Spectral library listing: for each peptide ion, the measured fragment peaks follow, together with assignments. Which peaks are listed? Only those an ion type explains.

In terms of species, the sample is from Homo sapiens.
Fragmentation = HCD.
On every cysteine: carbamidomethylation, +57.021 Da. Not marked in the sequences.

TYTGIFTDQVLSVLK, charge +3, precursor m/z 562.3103
101.071 = 179 <imm(Q)>
120.081 = 855 <imm(F)>
129.102 = 143 <y1-18>
130.086 = 116 <y1-17>
136.076 = 228 <imm(Y)>
147.113 = 245 <y1>
159.076 = 57 <internal TG>
187.108 = 48 <internal SV>
217.082 = 113 <internal TD>
221.128 = 73 <internal FT-28>
231.112 = 109 <internal FT-18>
237.123 = 999 <a2>
242.186 = 24 <y2-18>
244.093 = 134 <internal DQ>
249.123 = 91 <internal FT>
260.197 = 290 <y2>
265.118 = 261 <b2>
272.161 = 115 <internal TGI>
282.181 = 179 <internal VLS-18>
300.191 = 124 <internal VLS>
343.161 = 52 <internal DQV>
345.140 = 70 <internal TDQ>
346.139 = 64 <internal FTD-18>
359.265 = 106 <y3>
364.149 = 61 <internal FTD>
366.165 = 60 <b3>
384.751 = 44 <y7-18(2+)>
405.177 = 147 <b4-18>
413.274 = 24 <internal LSVL>
419.228 = 44 <internal TGIF>
423.187 = 109 <b4>
446.297 = 411 <y4>
508.276 = 111 <a5>
518.260 = 168 <b5-18>
536.272 = 120 <b5>
559.381 = 750 <y5>
658.450 = 351 <y6>
665.327 = 108 <b6-18>
683.340 = 26 <b6>
769.481 = 180 <y7-17>
786.507 = 136 <y7>
884.512 = 52 <y8-17>
901.534 = 202 <y8>
1002.583 = 161 <y9>
1131.639 = 25 <y10-18>
1149.655 = 81 <y10>
Assignment confidence: 99%

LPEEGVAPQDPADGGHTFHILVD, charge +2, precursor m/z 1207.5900
183.151 = 91 <a2>
211.146 = 100 <b2>
213.089 = 209 <internal DP>
227.104 = 326 <internal PE>
316.118 = 96 <internal EEG>
340.190 = 155 <b3>
341.149 = 210 <internal PQD>
356.148 = 497 <internal PEE>
412.187 = 108 <internal APQD>
413.170 = 245 <internal PEEG>
469.235 = 189 <b4>
512.240 = 475 <internal PEEGV>
526.256 = 152 <b5>
583.278 = 533 <internal PEEGVA>
596.347 = 150 <y5>
597.332 = 533 <a6>
624.264 = 104 <internal PQDPAD>
625.326 = 568 <b6>
668.368 = 470 <a7>
678.353 = 150 <b7-18>
696.363 = 999 <b7>
859.914 = 166 <y16(2+)>
895.435 = 134 <y17(2+)>
978.459 = 335 <b19(2+)>
1035.005 = 274 <b20(2+)>
1036.504 = 651 <b10>
1077.551 = 88 <y10-18>
1091.546 = 299 <b21(2+)>
1095.573 = 377 <y10>
1141.078 = 307 <b22(2+)>
1319.624 = 114 <b13>
1378.688 = 964 <y13>
1718.830 = 876 <y16>
1789.864 = 279 <y17>
Assignment confidence: 99%